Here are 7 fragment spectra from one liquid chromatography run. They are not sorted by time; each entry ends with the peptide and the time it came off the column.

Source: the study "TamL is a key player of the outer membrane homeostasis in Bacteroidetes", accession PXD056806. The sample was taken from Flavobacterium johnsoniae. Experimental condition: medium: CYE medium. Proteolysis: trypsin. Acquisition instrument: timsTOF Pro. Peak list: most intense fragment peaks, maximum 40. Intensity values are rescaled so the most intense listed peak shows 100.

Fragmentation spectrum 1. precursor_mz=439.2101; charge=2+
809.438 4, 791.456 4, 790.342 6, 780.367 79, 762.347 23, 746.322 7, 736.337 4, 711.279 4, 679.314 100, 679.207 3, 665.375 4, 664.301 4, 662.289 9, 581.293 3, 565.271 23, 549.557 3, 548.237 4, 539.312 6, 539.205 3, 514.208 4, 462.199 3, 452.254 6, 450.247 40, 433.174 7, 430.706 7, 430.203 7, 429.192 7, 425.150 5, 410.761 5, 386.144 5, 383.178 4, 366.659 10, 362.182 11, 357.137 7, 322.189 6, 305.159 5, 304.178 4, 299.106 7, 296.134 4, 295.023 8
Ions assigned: 322.189 is y2 | 450.247 is y4 | 565.271 is y5 | 679.314 is y6 | 780.367 is y7 | 304.178 is y2-H2O | 305.159 is y2-NH3 | 362.182 is y3-NH3 | 548.237 is y5-NH3 | 662.289 is y6-NH3 | 762.347 is y7-H2O | 539.205 is b6-NH3 | 430.203 is prec-H2O 2+ | 430.706 is prec-NH3 2+
Candidate sequences:
1) PTNDAGFR (99%)
tR = 19.3 min

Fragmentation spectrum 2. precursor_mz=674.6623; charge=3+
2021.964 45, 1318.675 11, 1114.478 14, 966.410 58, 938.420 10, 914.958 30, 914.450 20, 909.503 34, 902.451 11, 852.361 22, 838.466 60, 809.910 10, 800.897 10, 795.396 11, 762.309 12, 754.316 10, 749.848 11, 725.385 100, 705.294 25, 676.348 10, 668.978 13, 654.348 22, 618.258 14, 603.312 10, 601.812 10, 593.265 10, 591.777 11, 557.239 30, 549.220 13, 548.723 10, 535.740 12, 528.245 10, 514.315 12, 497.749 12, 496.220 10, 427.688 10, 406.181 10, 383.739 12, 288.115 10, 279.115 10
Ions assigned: 654.348 is y5 | 725.385 is y6 | 838.466 is y7 | 909.503 is y8 | 914.450 is y16 2+ | 406.181 is b4 | 618.258 is b6 | 705.294 is b7 | 852.361 is b8 | 966.410 is b9 | 557.239 is b10 2+ | 938.420 is b17 2+ | 548.723 is b10-NH3 2+ | 668.978 is prec-NH3 3+ | 2021.964 is prec | 496.220 is internal-SFNF | 549.220 is b10-NH3 2+ isotope | 914.958 is y16 2+ isotope
Candidate sequences:
1) GHPNPDSFNFAIAESYKK (99%)
tR = 54.3 min

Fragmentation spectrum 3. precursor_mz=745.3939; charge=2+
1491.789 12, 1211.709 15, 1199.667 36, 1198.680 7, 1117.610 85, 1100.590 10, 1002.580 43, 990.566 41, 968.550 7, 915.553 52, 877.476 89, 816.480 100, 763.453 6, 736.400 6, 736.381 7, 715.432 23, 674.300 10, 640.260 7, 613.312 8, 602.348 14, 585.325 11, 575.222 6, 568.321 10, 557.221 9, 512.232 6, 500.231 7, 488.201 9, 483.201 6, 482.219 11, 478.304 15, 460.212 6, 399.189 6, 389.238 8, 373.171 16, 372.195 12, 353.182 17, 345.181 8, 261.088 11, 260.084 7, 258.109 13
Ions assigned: 389.238 is y3 | 602.348 is y5 | 715.432 is y6 | 816.480 is y7 | 915.553 is y8 | 1002.580 is y9 | 1117.610 is y10 | 260.084 is b3 | 373.171 is b4 | 488.201 is b5 | 575.222 is b6 | 674.300 is b7 | 585.325 is y5-NH3 | 1100.590 is y10-NH3 | 557.221 is b6-H2O | 736.381 is prec-H2O 2+
Candidate sequences:
1) GSDLDSVTLNVIEK (99%)
tR = 66.5 min

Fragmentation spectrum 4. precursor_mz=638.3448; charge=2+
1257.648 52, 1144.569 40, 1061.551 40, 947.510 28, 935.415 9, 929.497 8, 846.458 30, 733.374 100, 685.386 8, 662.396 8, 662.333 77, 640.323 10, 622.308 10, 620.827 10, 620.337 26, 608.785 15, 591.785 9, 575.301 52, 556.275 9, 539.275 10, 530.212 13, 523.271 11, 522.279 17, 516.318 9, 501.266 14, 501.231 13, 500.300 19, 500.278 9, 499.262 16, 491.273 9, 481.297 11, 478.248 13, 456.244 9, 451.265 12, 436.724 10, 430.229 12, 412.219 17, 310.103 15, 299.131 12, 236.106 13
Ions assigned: 478.248 is y4 | 575.301 is y5 | 662.333 is y6 | 733.374 is y7 | 846.458 is y8 | 947.510 is y9 | 1061.551 is y10 | 430.229 is b4 | 929.497 is y9-H2O | 522.279 is y10-H2O 2+ | 1144.569 is y11-H2O | 412.219 is b4-H2O
Candidate sequences:
1) LTNTLASPTTEK (99%)
tR = 24.7 min

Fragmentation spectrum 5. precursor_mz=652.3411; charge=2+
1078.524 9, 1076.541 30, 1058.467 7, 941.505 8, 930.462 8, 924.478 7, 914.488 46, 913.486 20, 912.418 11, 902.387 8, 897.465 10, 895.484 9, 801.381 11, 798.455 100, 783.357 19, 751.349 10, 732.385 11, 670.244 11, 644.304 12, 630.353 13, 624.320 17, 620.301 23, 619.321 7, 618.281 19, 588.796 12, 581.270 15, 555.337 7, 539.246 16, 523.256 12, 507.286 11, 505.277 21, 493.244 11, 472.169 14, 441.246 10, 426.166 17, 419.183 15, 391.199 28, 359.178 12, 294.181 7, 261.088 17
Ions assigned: 294.181 is y2 | 441.246 is y3 | 798.455 is y6 | 913.486 is y7 | 1076.541 is y8 | 391.199 is b3 | 895.484 is y7-H2O | 505.277 is internal-PFLF
Candidate sequences:
1) NLYDPFLFFK (99%)
tR = 81.4 min

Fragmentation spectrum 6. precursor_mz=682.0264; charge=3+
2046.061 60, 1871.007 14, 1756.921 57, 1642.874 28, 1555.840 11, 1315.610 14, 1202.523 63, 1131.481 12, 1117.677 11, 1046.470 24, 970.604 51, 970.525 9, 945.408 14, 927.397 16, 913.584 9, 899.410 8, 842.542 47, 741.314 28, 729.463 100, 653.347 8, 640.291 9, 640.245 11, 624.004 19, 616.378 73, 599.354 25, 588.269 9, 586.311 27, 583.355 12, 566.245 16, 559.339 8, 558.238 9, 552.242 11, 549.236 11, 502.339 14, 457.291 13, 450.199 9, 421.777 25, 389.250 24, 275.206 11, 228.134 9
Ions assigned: 275.206 is y2 | 389.250 is y3 | 502.339 is y4 | 616.378 is y5 | 729.463 is y6 | 842.542 is y7 | 421.777 is y7 2+ | 913.584 is y8 | 457.291 is y8 2+ | 970.604 is y9 | 1117.677 is y10 | 559.339 is y10 2+ | 1555.840 is y13 | 1642.874 is y14 | 1756.921 is y15 | 586.311 is y15 3+ | 624.004 is y16 3+ | 741.314 is b7 | 927.397 is b8 | 1131.481 is b10 | 566.245 is b10 2+ | 1202.523 is b11 | 1315.610 is b12 | 599.354 is y5-NH3 | 228.134 is internal-IN
Candidate sequences:
1) SSINSHDWFGALINLNKK (99%)
tR = 73.4 min

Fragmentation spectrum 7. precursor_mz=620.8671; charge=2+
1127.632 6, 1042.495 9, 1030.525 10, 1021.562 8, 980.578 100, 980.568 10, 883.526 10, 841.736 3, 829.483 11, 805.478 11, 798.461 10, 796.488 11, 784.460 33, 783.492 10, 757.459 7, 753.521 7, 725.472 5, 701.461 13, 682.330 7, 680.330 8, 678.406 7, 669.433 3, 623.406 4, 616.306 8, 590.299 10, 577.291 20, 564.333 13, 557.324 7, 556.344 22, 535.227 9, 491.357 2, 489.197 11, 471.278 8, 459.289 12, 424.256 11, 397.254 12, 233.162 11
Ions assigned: 459.289 is y4 | 556.344 is y5 | 669.433 is y6 | 784.460 is y7 | 883.526 is y8 | 980.578 is y9 | 1127.632 is y10 | 564.333 is y10 2+ | 233.162 is a2
Candidate sequences:
1) IFPVN(deam)LPALQK (98%)
tR = 74.9 min